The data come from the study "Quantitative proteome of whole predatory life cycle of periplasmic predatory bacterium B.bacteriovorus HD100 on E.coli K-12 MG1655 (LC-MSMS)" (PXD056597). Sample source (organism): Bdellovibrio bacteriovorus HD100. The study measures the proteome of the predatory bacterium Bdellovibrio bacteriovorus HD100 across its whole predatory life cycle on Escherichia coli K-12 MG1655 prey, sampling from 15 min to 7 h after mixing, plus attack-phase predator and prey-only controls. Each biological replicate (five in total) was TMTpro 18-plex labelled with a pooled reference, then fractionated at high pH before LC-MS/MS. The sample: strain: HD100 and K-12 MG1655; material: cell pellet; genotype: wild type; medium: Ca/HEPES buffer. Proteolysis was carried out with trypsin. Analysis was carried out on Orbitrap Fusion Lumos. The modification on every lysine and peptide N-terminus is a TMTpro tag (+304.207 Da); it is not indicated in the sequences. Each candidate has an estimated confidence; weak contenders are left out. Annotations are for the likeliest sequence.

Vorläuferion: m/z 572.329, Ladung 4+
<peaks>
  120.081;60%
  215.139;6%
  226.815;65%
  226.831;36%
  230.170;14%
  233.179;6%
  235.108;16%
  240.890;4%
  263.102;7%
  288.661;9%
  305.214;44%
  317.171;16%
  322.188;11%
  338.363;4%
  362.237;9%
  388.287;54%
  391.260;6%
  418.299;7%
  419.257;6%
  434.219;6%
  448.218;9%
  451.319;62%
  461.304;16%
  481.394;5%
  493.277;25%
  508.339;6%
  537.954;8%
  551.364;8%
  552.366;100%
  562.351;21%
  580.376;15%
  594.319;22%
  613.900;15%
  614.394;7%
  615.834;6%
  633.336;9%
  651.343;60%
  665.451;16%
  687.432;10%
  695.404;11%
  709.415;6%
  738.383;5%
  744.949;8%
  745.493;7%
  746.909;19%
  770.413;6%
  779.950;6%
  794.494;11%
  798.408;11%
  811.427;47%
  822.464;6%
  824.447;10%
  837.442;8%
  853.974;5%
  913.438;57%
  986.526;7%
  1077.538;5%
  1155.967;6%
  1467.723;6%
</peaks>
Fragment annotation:
Imm-F 120.08
IT internal 215.14
FD-CO internal 235.11
FD internal 263.10
cleaved tag 305.21
b1 362.24
y1 451.32
b2 493.28
y2 552.37
KE internal 562.35
FK internal 580.38
b3 594.32
y5^2 613.90
b4-H2O 633.34
b4 651.34
y3 665.45
y6^2 687.43
DFK internal 695.40
FKE internal 709.42
y7^2 744.95
b8^2 746.91
a5 770.41
y4 794.49
b5 798.41
b9^2 811.43
DFKE internal 824.45
b6 913.44
Top hit: GMTGFDFKEITK [confident]
Calculated mass: 2285.2911 Da
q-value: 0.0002
Observed mass: 2285.287 Da
Residues the ladder does not order: none